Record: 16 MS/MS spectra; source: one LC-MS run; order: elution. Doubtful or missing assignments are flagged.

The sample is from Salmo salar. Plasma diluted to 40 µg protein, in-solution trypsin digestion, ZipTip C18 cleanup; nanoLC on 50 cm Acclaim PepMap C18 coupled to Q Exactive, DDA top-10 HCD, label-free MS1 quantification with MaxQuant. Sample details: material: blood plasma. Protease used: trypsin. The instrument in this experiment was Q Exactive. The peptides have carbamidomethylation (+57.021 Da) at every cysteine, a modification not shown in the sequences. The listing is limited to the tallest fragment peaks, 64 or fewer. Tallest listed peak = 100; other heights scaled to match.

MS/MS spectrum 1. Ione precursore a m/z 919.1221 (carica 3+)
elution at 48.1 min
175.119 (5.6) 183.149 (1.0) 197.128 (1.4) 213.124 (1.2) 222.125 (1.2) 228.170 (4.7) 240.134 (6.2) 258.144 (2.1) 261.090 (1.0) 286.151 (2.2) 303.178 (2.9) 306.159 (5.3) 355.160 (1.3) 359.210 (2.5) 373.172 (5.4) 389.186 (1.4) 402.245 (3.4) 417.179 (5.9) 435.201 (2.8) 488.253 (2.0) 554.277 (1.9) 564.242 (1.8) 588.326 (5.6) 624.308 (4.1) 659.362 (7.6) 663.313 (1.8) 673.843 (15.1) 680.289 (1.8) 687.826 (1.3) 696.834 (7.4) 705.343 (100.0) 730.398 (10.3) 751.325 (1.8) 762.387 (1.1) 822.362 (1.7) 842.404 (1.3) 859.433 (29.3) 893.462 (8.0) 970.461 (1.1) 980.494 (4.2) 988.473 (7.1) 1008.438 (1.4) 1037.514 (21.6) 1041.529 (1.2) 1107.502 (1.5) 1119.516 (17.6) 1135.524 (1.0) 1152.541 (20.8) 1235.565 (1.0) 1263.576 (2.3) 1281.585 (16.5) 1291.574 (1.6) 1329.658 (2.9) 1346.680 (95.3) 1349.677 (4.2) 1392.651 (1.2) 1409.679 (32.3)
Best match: none found

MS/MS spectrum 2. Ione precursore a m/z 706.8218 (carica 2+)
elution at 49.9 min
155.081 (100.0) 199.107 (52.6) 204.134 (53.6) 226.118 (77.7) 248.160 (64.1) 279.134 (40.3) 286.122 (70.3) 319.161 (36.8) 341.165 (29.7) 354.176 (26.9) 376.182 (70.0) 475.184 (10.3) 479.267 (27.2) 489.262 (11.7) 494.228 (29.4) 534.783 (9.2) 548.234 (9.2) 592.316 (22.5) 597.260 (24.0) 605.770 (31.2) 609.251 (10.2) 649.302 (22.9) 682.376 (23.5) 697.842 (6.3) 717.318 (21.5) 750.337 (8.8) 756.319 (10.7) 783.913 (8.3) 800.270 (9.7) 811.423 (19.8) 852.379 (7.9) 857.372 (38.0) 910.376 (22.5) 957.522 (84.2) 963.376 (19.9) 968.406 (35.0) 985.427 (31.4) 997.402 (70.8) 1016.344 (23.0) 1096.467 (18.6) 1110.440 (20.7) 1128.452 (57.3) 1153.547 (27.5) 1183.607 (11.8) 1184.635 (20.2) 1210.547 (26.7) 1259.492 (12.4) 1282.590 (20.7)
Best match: TTPQQTFDMDTK (confident, 99%)
Precursor mass error: +0.1 ppm
Protein: Apolipoprotein B-100 (LOC106571178, A0A1S3M854)
Residues the ladder does not order: P3-Q4, M9-D10, T11-K12
Peak assignments:
248.160,y2
354.176,internal-PQQ
494.228,y4
548.234,y9-H2O²⁺
597.260,y10-NH3²⁺
605.770,y10²⁺
609.251,y5
717.318,internal-PQQTFD
756.319,y6
857.372,y7
968.406,y8-NH3
985.427,y8
1096.467,y9-NH3
1210.547,y10

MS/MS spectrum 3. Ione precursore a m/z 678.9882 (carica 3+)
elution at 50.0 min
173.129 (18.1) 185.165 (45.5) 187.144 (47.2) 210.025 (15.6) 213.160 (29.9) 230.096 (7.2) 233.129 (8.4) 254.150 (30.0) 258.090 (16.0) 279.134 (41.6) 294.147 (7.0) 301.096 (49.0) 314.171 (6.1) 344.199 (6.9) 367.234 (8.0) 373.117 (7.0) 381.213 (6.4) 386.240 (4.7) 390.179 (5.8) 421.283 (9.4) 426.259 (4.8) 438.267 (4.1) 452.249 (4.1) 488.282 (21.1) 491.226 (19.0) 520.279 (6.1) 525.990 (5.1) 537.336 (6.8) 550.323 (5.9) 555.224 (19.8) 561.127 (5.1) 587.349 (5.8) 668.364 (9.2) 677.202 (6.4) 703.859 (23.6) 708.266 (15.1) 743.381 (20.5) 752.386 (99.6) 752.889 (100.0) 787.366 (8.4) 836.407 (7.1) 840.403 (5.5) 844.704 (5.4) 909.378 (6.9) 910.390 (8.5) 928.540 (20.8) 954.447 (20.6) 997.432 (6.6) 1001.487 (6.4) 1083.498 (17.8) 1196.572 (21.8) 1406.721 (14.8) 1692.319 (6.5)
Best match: ASCPDPPIIENGDYTKEK at M+1 (probable, 90%)
Protein: Complement factor H (LOC106595673, A0ABM3CBC1)
Residues the ladder does not order: A1-D5, P7-I8, G12-D13, Y14-K18
Peak assignments:
301.096,b3-H2O
373.117,internal-CPD
386.240,y3-H2O
421.283,internal-PPII
550.323,internal-PPIIE
668.364,y5
703.859,y12²⁺
743.381,y13-H2O²⁺
752.386,y13²⁺
752.889,y13²⁺+i
840.403,y7
954.447,y8
1083.498,y9
1196.572,y10
1406.721,y12

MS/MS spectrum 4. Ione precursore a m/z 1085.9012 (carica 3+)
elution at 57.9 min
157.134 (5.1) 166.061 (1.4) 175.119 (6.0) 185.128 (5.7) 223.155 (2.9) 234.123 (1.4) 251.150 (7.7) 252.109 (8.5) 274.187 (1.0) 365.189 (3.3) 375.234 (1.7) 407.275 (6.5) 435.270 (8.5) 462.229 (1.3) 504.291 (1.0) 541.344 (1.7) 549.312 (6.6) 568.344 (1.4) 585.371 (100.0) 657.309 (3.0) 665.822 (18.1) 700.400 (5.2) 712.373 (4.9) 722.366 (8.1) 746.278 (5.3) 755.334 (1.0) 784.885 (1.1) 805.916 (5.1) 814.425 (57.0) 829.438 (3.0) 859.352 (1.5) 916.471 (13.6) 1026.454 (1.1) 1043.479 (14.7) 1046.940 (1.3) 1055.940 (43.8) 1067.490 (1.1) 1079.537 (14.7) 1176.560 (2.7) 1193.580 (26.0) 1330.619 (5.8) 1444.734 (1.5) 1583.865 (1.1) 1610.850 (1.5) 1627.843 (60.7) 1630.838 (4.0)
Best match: LPYSAVRN[+0.9840]EQLEVKAILHNYSEDPITVR (possible, 60%) / LPYSAVRNEQ[+0.9840]LEVKAILHNYSEDPITVR (unlikely, 15%) / LPYSAVRNEQLEVKAILHNYSEDPITVR at M+1 (unlikely, 10%)
Deamidation and a 13C precursor both add about 1 Da.
Peak assignments, taking the likeliest candidate:
157.134,internal-AI-CO
175.119,y1
185.128,internal-AI
223.155,internal-LH-CO
251.150,internal-LH
252.109,internal-HN
274.187,y2
375.234,y3
435.270,internal-AILH
568.344,y5-NH3
585.371,y5
657.309,y11-NH3²⁺
665.822,y11²⁺
700.400,y6
722.366,y12²⁺
814.425,y14²⁺
829.438,y7
916.471,y8
1079.537,y9
1176.560,y10-NH3
1193.580,y10
1610.850,b14-H2O
1627.843,y14

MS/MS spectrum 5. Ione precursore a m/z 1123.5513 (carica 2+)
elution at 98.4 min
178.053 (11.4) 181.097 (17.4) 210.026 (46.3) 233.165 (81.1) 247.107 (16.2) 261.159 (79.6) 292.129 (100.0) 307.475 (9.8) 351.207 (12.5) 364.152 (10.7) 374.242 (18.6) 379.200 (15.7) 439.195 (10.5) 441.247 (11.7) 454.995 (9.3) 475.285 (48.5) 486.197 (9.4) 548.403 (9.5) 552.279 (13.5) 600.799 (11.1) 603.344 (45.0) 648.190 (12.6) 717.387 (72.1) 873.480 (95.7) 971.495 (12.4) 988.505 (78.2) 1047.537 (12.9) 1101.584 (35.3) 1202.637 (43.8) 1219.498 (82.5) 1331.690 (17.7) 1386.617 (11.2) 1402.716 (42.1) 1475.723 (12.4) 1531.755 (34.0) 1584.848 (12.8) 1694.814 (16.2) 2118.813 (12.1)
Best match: FLYQYEAETLN[+0.9840]GVNGATNLK (confident, 99%)
Precursor mass error: -1.0 ppm
Protein: Apolipoprotein B-100 (LOC106571178, A0A1S3M854)
Residues the ladder does not order: F1-L2, Y3-Q4, G12-V13, G15-A16, N18-K20
Peak assignments:
233.165,a2
261.159,b2
292.129,internal-YQ
364.152,internal-YEA
374.242,y3
475.285,y4
552.279,b4
603.344,y6
717.387,y7
873.480,y9
988.505,y10
1101.584,y11
1202.637,y12
1331.690,y13
1402.716,y14
1531.755,y15
1694.814,y16

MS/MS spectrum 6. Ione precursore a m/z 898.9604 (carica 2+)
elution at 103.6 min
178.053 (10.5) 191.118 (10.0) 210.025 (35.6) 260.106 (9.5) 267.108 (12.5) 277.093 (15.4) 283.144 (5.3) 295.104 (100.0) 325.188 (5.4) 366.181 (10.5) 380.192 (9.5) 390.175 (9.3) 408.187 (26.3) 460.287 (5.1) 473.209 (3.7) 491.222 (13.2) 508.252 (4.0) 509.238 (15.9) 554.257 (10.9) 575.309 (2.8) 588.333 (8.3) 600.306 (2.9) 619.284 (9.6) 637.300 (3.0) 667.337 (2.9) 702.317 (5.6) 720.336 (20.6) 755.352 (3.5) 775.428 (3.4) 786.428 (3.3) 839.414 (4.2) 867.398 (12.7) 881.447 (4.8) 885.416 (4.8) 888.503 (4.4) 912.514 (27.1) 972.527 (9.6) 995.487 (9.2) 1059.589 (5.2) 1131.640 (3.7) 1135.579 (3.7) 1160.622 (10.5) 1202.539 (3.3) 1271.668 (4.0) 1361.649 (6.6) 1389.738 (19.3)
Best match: [+27.9949]-EHITQTFPNINDLVK (probable, 85%) / something unlisted (unlikely, 15%)
Precursor mass error: -2.3 ppm
Residues the ladder does not order: E1-H2, P8-I10, N11-K15
Peak assignments:
267.108,a2
277.093,b2-H2O
295.104,b2
325.188,internal-PNI
380.192,a3
390.175,b3-H2O
408.187,b3
491.222,b4-H2O
509.238,b4
554.257,internal-PNIND
588.333,y5
619.284,b5-H2O
637.300,b5
667.337,internal-PNINDL
720.336,b6-H2O
867.398,b7-H2O
885.416,b7
912.514,y8
1059.589,y9
1160.622,y10
1271.668,y11-NH3
1389.738,y12

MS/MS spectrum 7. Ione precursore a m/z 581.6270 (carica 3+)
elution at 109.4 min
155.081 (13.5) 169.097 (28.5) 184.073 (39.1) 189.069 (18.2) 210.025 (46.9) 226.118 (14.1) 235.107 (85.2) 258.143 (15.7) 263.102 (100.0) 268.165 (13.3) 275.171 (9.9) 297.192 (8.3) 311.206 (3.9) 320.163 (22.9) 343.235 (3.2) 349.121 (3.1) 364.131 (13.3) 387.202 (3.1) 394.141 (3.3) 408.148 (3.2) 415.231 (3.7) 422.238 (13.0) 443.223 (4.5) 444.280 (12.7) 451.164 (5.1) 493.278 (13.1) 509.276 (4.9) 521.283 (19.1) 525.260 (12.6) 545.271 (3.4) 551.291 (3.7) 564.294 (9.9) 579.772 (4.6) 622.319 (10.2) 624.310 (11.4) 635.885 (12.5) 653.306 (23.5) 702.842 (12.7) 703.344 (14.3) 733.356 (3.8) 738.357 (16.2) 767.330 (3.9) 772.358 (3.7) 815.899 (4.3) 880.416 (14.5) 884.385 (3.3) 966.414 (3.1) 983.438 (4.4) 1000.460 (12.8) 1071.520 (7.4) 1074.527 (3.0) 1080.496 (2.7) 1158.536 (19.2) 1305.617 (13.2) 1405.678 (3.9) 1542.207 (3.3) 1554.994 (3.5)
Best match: LGPAVFSADIQEAFQK plus a sodium ion in place of a proton (+21.982 Da), site not determined (probable, 90%)
Peak assignments:
226.118,internal-GPA
258.143,y2-NH3
268.165,b3
275.171,y2
415.231,internal-PAVF
422.238,y3
443.223,y7²⁺
493.278,y4
579.772,y10²⁺
653.306,y11²⁺
702.842,y12²⁺
703.344,y12²⁺+i
738.357,y13²⁺
772.358,y6
983.438,y8-NH3
1000.460,y8
1158.536,y10
1305.617,y11

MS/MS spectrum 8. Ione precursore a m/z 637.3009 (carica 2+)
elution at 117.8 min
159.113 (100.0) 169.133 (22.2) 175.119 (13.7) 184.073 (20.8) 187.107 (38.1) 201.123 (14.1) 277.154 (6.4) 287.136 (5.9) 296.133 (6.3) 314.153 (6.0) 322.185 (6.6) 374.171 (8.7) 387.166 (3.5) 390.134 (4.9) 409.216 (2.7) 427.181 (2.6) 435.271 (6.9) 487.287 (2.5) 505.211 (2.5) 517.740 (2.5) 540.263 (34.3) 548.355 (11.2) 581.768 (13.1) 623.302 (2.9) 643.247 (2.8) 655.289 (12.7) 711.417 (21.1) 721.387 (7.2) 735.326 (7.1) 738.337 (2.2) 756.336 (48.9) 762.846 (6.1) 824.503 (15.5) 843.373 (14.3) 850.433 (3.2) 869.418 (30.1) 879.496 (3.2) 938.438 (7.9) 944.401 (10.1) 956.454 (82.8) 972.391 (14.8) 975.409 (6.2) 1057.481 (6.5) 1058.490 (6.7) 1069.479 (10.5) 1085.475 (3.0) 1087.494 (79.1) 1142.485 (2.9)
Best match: SVMSLTDSELGL + a sodium ion in place of a proton (+21.982 Da) (site open) (probable, 90%)
Protein: Leucine-rich alpha-2-glycoprotein isoform X1 (LOC106571173, A0A1S3M888)
Peak assignments:
159.113,a2
187.107,b2
201.123,internal-SL
387.166,b4-H2O
540.263,y5
655.289,y6
756.336,y7
869.418,y8
938.438,y9-H2O
944.401,a9
956.454,y9
972.391,b9
1057.481,a10
1058.490,a10+i
1069.479,y10-H2O
1085.475,b10
1087.494,y10

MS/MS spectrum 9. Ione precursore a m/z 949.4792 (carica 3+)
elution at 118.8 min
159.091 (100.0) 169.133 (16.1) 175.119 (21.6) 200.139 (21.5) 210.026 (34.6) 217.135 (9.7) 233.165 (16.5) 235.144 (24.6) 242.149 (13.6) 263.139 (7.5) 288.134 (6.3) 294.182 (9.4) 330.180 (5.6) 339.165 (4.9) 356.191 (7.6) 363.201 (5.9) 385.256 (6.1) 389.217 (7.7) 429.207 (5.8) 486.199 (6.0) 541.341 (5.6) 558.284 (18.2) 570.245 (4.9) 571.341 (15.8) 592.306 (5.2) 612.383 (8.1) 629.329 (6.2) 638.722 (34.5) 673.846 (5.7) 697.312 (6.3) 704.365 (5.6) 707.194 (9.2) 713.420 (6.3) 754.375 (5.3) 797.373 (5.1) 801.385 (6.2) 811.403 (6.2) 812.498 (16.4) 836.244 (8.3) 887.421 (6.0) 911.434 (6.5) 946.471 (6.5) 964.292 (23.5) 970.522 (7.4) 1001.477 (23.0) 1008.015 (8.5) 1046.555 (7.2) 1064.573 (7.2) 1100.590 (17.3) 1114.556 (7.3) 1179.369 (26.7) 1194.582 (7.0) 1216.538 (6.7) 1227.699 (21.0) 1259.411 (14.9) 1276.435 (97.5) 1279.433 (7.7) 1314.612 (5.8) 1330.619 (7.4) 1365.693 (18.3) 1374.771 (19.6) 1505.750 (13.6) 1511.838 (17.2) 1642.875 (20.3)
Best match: FLQACPDCLVMHFSNTITVAGVPIR (probable, 90%)
Precursor mass error: +2.8 ppm
Protein: Saxitoxin and tetrodotoxin-binding protein 1 (LOC106611802, A0A1S3SU51)
Residues the ladder does not order: F1-Q3, A4-D7, C8-V10, S14-I17, T18-V19, G21-V22, P23-I24
Peak assignments:
175.119,y1
233.165,a2
385.256,y3
389.217,b3
541.341,y5
612.383,y6
812.498,y8
1008.015,y18²⁺
1227.699,y12
1374.771,y13
1511.838,y14
1642.875,y15

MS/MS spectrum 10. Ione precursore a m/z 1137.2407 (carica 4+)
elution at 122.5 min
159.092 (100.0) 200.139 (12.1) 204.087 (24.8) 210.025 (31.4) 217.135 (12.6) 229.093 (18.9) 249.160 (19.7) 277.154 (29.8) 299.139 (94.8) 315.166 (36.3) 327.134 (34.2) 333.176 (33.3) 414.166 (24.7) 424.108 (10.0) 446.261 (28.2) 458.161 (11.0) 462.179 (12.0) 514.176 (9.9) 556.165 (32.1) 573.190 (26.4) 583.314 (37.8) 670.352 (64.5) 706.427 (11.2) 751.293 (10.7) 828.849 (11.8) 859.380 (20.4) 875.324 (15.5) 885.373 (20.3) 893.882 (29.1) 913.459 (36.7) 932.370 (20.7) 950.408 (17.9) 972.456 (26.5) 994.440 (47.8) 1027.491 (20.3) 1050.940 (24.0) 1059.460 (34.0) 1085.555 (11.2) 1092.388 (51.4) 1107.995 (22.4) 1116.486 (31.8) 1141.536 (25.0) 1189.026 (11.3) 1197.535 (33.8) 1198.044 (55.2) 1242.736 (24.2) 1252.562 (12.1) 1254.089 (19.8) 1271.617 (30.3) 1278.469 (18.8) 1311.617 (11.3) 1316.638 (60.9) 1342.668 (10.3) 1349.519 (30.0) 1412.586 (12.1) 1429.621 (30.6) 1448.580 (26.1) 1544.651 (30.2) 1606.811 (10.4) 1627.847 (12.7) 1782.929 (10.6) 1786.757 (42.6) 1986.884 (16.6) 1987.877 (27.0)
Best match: YYSCGPFGCW[+15.9949]AVNNNDDIYLMSLNQDCQNNGWSHIEGK at M+3 (possible, 50%) / YYSCGPFGCWAVNNNDDIYLM[+15.9949]SLNQDCQNNGWSHIEGK at M+3 (unlikely, 30%) / something unlisted (unlikely, 20%)
These differ only in where the modification sits.
Peak assignments, taking the likeliest candidate:
159.092,imm W
229.093,internal-NN
249.160,internal-IY-CO
277.154,internal-IY
299.139,a2
315.166,y3-H2O
327.134,b2
333.176,y3
414.166,b3
446.261,y4
458.161,internal-NNND
462.179,internal-CGPF
583.314,y5
670.352,y6
885.373,y15-NH3²⁺
893.882,y15²⁺
913.459,y8
932.370,b8
1027.491,y9
1050.940,y18-NH3²⁺
1059.460,y18²⁺
1092.388,b9
1141.536,y10
1189.026,y20-NH3²⁺
1197.535,y20²⁺
1198.044,y20²⁺+i
1252.562,y11-NH3
1254.089,y21²⁺
1412.586,y12-NH3
1429.621,y12
1544.651,y13
1786.757,y15
1986.884,y17
1987.877,y17+i

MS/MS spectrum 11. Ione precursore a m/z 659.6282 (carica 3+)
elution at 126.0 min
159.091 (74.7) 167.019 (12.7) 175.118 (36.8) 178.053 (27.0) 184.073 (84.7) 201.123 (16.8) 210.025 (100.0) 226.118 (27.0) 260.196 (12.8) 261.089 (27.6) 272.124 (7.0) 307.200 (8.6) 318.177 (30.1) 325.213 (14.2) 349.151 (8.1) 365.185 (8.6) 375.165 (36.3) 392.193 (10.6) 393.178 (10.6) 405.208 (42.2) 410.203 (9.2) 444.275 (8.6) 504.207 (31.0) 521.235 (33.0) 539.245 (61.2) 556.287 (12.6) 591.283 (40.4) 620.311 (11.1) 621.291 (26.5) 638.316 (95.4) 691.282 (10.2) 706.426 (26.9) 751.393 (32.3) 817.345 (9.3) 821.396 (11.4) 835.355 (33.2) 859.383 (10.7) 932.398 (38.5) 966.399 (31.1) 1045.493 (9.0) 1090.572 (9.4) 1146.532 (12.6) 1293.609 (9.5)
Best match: [+26.0157]-QGPTEVLMEMEDWSGNK (probable, 85%) / something unlisted (unlikely, 15%)
Precursor mass error: -1.4 ppm
Residues the ladder does not order: Q1-T4, M8-E9, E11-D12, G15-K17
Peak assignments:
159.091,imm W
261.089,internal-ME
318.177,y3
392.193,b4-H2O
393.178,b4-NH3
405.208,y4
410.203,b4
521.235,b5-H2O
539.245,b5
591.283,y5
621.291,b6-NH3
638.316,b6
751.393,b7
817.345,y7-H2O
835.355,y7
966.399,y8

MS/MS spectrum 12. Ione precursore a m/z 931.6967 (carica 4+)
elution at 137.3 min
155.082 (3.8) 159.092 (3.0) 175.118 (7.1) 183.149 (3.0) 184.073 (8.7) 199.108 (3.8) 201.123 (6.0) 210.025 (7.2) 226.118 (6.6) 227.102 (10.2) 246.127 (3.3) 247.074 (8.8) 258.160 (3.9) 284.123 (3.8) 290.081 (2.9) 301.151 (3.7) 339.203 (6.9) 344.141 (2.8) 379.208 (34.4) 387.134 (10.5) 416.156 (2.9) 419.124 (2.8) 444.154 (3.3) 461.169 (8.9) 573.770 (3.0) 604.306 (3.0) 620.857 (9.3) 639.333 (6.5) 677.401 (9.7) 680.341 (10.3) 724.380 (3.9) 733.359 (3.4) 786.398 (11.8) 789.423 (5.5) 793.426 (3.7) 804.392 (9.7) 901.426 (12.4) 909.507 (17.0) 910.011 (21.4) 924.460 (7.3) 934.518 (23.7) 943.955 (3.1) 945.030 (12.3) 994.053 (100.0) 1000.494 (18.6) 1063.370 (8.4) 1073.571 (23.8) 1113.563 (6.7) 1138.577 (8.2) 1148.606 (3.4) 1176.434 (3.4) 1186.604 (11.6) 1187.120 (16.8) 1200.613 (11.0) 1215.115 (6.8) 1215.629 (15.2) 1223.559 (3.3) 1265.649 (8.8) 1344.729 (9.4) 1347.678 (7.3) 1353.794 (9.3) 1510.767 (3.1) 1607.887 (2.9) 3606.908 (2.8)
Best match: W[+15.9949]VDDECEEITGPECPAGFIRPPLIMLSVDGFR at M+2 (probable, 85%) / something unlisted (unlikely, 15%)
Protein: Ectonucleotide pyrophosphatase/phosphodiesterase family member 2 (enpp2l, A0ABM3E2E4)
Residues the ladder does not order: W1-I9, P12-E13, C14-P15, G17-R20, P21-I24, S27-D29, G30-F31
Peak assignments:
159.092,imm W
175.118,y1
226.118,internal-PAG
284.123,internal-GPE
379.208,y3
387.134,internal-PEC
419.124,internal-ECE
444.154,internal-GPEC
680.341,y6
793.426,y7
909.507,y16²⁺
910.011,y16²⁺+i
924.460,y8
945.030,y17²⁺
1073.571,y19²⁺
1186.604,y21²⁺
1215.115,y22²⁺
1265.649,y23²⁺
1344.729,y12

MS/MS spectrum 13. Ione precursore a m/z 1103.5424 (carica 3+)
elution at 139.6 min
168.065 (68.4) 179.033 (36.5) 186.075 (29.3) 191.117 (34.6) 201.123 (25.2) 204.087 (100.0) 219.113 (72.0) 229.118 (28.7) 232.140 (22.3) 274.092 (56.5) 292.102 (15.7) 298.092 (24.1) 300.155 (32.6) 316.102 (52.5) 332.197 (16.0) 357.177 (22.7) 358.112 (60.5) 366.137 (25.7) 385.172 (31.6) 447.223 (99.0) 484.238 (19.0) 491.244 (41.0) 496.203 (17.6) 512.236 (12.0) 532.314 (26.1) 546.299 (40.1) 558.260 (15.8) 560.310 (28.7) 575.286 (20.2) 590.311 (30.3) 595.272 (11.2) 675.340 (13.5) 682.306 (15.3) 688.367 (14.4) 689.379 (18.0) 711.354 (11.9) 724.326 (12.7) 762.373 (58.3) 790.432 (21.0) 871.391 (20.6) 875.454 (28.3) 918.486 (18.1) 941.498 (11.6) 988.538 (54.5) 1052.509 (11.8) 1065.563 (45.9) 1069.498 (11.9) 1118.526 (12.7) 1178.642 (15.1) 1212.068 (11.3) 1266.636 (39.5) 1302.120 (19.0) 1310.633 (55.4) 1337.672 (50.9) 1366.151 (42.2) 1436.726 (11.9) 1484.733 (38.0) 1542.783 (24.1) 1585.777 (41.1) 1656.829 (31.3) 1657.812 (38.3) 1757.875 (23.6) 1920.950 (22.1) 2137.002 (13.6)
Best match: FALDIQPTGEVSEYTATFAYDLLSEGKEGR at M+1 (confident, 99%)
Protein: Apolipoprotein B-100 (LOC106571178, A0A1S3M854)
Residues the ladder does not order: F1-A2, P7-E10, S12-E13, Y20-D21, G26-E28, G29-R30
Peak assignments:
191.117,a2
201.123,internal-LS
219.113,b2
229.118,internal-LD
232.140,y2
300.155,internal-ALD
332.197,b3
357.177,internal-DIQ
385.172,internal-PTGE
447.223,b4
484.238,internal-PTGEV
532.314,a5
546.299,y5
560.310,b5
675.340,y6
688.367,b6
762.373,y7
875.454,y8
988.538,y9
1118.526,y20²⁺
1266.636,y11
1302.120,y24-NH3²⁺
1310.633,y24²⁺
1337.672,y12
1366.151,y25-NH3²⁺
1484.733,y13
1585.777,y14
1656.829,y15
1757.875,y16
1920.950,y17
2137.002,y19

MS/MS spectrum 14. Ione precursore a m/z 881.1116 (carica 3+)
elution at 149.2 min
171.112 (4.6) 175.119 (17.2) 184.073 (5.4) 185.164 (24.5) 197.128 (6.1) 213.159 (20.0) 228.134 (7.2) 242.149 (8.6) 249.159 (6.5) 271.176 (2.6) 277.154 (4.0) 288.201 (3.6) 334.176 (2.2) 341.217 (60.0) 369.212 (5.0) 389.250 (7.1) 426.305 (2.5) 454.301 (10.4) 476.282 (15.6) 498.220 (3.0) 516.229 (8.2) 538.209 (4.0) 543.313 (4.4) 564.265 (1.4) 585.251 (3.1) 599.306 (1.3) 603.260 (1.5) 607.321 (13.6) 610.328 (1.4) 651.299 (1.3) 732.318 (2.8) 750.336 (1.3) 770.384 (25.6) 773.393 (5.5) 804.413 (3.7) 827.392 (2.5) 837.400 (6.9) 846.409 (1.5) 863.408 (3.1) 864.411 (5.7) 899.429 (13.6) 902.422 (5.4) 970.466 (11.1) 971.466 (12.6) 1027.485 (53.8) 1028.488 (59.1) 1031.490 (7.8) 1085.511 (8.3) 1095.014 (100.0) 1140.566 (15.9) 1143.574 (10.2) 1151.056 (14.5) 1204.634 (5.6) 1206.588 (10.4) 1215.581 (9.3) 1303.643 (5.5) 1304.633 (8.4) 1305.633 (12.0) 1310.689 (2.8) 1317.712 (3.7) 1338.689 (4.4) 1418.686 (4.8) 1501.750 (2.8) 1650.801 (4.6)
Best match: LVQLPTTTDSFLYLGAEYMSTIR with a sodium ion in place of a proton (+21.982 Da) (unlocalised) (probable, 90%)
Peak assignments:
171.112,internal-LG
175.119,y1
185.164,a2
213.159,b2
228.134,internal-VQ
242.149,internal-QL
249.159,internal-LY-CO
271.176,y2-NH3
277.154,internal-LY
288.201,y2
334.176,internal-YLG
341.217,b3
389.250,y3
426.305,a4
454.301,b4
476.282,y4
538.209,internal-PTTTD[+21.9819]
607.321,y5
770.384,y6
773.393,y13-H2O²⁺
899.429,y7
970.466,y8
971.466,y8+i
1027.485,y9
1028.488,y9+i
1085.511,y19-H2O²⁺
1140.566,y10
1151.056,y20²⁺
1303.643,y11
1310.689,a12
1338.689,b12
1501.750,b13

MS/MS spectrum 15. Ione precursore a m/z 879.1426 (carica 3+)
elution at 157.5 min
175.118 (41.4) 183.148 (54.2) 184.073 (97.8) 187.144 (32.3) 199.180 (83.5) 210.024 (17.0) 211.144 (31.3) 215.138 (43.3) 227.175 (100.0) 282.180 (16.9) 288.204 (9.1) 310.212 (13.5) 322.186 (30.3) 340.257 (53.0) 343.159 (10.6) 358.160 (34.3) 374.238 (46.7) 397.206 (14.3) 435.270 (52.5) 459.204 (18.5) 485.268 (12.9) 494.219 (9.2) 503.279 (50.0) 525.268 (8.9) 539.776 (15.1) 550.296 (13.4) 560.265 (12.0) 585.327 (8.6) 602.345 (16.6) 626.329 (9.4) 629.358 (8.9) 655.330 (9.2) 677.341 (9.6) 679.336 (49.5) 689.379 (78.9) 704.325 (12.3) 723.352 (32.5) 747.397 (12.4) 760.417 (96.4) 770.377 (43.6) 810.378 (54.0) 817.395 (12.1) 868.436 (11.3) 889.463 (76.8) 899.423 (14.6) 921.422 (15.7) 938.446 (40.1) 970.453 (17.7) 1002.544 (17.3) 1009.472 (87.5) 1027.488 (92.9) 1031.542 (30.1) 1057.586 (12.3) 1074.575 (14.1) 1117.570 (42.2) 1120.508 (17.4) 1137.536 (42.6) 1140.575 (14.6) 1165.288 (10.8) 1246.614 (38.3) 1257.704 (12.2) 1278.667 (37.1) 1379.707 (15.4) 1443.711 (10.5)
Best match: LIILTQEYTVTLEDLEASVENLK at M+1 (confident, 99%)
Protein: Apolipoprotein B-100 (apoba, A0A1S3SQ44)
Residues the ladder does not order: L4-L12, N21-K23
Peak assignments:
199.180,a2
227.175,b2
340.257,b3
343.159,internal-VEN
358.160,internal-LED
374.238,y3
459.204,internal-TLED
485.268,y4-H2O
503.279,y4
585.327,y5-NH3
602.345,y5
689.379,y6
760.417,y7
889.463,y8
1002.544,y9
1057.586,b9-H2O
1117.570,y10
1246.614,y11
1257.704,b11-H2O
1443.711,y13-NH3

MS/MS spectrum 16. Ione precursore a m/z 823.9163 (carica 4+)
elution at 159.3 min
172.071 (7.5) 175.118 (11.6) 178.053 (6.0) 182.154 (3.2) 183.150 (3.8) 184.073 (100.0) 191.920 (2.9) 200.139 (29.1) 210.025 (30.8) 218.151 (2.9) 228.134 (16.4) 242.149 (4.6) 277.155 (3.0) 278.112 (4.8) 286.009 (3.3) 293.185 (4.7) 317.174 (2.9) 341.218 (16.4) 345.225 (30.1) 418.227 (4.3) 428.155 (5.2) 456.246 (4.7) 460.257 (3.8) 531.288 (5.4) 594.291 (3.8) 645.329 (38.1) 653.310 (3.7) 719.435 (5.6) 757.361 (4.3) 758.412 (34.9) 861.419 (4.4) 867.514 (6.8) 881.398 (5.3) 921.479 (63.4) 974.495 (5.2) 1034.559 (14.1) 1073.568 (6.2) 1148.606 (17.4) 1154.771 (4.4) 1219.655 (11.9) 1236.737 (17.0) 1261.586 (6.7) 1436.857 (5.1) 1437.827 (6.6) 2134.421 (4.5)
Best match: GNIDGTILEYNAVLGALDNEANIYLNADGLR at M+1 (likely, 70%) / GNIDGTILEYNAVLGALDN[+0.9840]EANIYLNADGLR (unlikely, 15%) / something unlisted (unlikely, 15%)
Deamidation and a 13C precursor both add about 1 Da.
Peak assignments, taking the likeliest candidate:
172.071,b2
175.118,y1
200.139,internal-NI-CO
228.134,internal-NI
242.149,internal-LGA
277.155,internal-IY
278.112,internal-YN
341.218,internal-AVLG
345.225,y3
460.257,y4
531.288,y5
645.329,y6
758.412,y7
921.479,y8
1034.559,y9
1148.606,y10
1219.655,y11
1261.586,b12